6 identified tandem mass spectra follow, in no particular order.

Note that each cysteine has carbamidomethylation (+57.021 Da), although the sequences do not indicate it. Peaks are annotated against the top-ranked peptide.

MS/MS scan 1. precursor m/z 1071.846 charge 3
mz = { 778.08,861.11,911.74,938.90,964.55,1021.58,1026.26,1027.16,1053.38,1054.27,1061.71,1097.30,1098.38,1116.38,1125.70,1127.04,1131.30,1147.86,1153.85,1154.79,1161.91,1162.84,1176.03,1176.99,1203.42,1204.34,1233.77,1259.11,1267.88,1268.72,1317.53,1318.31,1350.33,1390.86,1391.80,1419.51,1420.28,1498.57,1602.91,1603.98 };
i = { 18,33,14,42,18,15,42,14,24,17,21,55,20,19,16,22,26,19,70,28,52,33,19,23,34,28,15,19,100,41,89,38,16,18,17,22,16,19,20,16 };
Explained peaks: y9 964.55, y15^2+ 861.11, y16^2+ +T 911.74, y18^2+ +TQ 1026.26, y19^2+ +A 1061.71, y20^2+ +A 1097.30, y21^2+ +L 1153.85, y22^2+ +V 1203.42, y23^2+ +E 1267.88, y24^2+ +V 1317.53, y25^2+ +F 1390.86, y26^2+ +G 1419.51, b10 1021.58, b21^2+ 1125.70
First choice: FGGDGFVEVLAATQTPTDKEWFQGTADAVR (90%)
Modified residues: none
Calculated monoisotopic mass: 3212.5415 Da
Share of listed intensity explained: 47%
Residues the ladder does not order: F1-D4, T13-Q14, P16-W21, F22-R30

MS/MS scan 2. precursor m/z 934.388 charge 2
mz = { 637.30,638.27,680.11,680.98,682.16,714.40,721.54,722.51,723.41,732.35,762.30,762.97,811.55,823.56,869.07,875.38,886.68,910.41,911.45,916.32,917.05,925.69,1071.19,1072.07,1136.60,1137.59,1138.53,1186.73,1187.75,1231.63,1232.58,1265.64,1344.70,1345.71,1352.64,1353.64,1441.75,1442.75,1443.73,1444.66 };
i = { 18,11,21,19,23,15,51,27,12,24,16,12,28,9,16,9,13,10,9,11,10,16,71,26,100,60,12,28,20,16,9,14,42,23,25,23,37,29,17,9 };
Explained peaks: y7 637.30, y9 +AD 823.56, y10 +S 910.41, y12 +PE 1136.60, y13 +E 1265.64, y14 +S 1352.64, y17^2+ +PTW 869.07, b6 732.35, b11 1231.63, b6-18 714.40, y16-18^2+ or b7-18 811.55, prec-18^2+ 925.69, y12 M+1 1137.59, b11 M+1 1232.58, y14 M+1 1353.64
First choice: MPTWSEPESADGSGSSSR (90%)
Modified residues: none
Calculated monoisotopic mass: 1866.7690 Da
Share of listed intensity explained: 41%
Residues the ladder does not order: P2-W4, P7-E8, A10-D11, G12-R18

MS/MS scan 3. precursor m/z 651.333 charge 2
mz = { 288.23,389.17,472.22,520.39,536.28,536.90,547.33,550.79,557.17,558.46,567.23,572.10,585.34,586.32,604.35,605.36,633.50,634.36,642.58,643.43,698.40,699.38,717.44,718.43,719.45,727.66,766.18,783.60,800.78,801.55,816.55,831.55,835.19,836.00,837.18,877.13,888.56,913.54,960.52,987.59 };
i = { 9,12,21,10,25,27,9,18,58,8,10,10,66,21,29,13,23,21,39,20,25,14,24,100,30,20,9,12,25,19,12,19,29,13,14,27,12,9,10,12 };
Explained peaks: y2 +LR 288.23, y5 +STA 547.33, y6 +G 604.35, y7 +I 717.44, y8 +V 816.55, b6 585.34, b7 +I 698.40, b6-18 567.23, prec-18^2+ 642.58, b6 M+1 586.32, y6 M+1 605.36, b7 M+1 699.38
First choice: DDPSAVIGSTALR (99%)
Modified residues: none
Calculated monoisotopic mass: 1300.6623 Da
Share of listed intensity explained: 30%
Residues the ladder does not order: D1-A5, S9-A11, L12-R13

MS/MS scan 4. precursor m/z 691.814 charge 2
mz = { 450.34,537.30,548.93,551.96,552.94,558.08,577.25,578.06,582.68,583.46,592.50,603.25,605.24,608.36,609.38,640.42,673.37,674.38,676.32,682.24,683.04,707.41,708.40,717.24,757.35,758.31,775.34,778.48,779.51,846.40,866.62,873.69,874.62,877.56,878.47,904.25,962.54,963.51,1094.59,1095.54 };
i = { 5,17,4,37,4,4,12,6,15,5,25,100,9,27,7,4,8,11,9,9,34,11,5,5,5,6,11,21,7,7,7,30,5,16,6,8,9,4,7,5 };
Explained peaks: y3 +FQR 450.34, y4 +S 537.30, y5 +A 608.36, y6 +V 707.41, y7 +A 778.48, y8 +V 877.56, y10 +GC 1094.59, b6 605.24, b7 +A 676.32, b8 +V 775.34, b9 +A 846.40, b8-18 757.35, b8-17 758.31, a6 577.25, prec-18^2+ 683.04, y5 M+1 609.38, y6 M+1 708.40, y7 M+1 779.51, y8 M+1 878.47, y10 M+1 1095.54
First choice: CGAGCVAVASFQR (99%)
Modified residues: only the fixed ones
Calculated monoisotopic mass: 1381.6231 Da
Share of listed intensity explained: 43%
Residues the ladder does not order: C1-A3, G4-C5, F11-R13

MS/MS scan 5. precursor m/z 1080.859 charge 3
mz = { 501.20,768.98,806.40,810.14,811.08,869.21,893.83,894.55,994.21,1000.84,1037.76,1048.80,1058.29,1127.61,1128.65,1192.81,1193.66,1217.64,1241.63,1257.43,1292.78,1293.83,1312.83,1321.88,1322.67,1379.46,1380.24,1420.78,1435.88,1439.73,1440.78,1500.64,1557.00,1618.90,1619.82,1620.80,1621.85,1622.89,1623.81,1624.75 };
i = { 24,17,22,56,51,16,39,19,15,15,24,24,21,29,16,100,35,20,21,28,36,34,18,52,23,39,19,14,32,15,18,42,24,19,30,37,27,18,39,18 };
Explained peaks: y10 1127.61, y11 +N 1241.63, y21^2+ 1037.76, y24^2+ +PGR 1192.81, y25^2+ +E 1257.43, y26^2+ +E 1321.88, y27^2+ +D 1379.46, y28^2+ +I 1435.88, y29^2+ +E 1500.64, y30^2+ +L 1557.00, y26-18^2+ 1312.83, b21-18^2+ 1048.80, b20^2+ or y29^3+ 1000.84, y10 M+1 1128.65
First choice: KLEIDEEPGRPGPAPEGAGVNPFTGATYSQR (90%)
Modified residues: none
Calculated monoisotopic mass: 3239.5847 Da
Share of listed intensity explained: 41%
Residues the ladder does not order: P8-R10, P11-V20, P22-R31

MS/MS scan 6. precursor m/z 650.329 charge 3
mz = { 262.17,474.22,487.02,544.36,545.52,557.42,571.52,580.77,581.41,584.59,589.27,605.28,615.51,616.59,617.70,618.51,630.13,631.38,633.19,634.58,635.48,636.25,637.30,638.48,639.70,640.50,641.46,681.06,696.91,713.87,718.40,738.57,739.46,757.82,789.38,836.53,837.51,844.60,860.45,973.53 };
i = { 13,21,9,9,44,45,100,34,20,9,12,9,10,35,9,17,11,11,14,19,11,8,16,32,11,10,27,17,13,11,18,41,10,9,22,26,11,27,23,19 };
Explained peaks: y2 +SR 262.17, y4 +PD 474.22, y5 +D 589.27, y6 +E 718.40, y7 +A 789.38, y8 +A 860.45, y11^2+ +PGV 557.42, b9 836.53, b12^2+ +PGV 545.52, b13^2+ +A 580.77, b14^2+ +A 616.59, b15^2+ +E 681.06, b16^2+ +D 738.57, b18^2+ +PD 844.60, b9 M+1 837.51
First choice: GTKRPAPGAPGVAAEDPDSR (90%)
Modified residues: none
Calculated monoisotopic mass: 1947.9763 Da
Share of listed intensity explained: 48%
Residues the ladder does not order: G1-A9, P10-V12, P17-D18, S19-R20

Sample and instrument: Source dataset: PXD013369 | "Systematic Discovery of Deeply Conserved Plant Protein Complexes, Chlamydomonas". The sample material stems from Chlamydomonas reinhardtii. Recorded for this sample: run type: fraction series; strain: UTEX 2337 (cell wall-less); material: whole cells; extract: nuclear extract (CelLytic PN kit); method: size exclusion fractionation (BioSep-SEC-s4000), Orbitrap Fusion; fraction: 34. Enzymatic digestion was performed using trypsin. The fragment scans are low resolution (about ±0.5 m/z).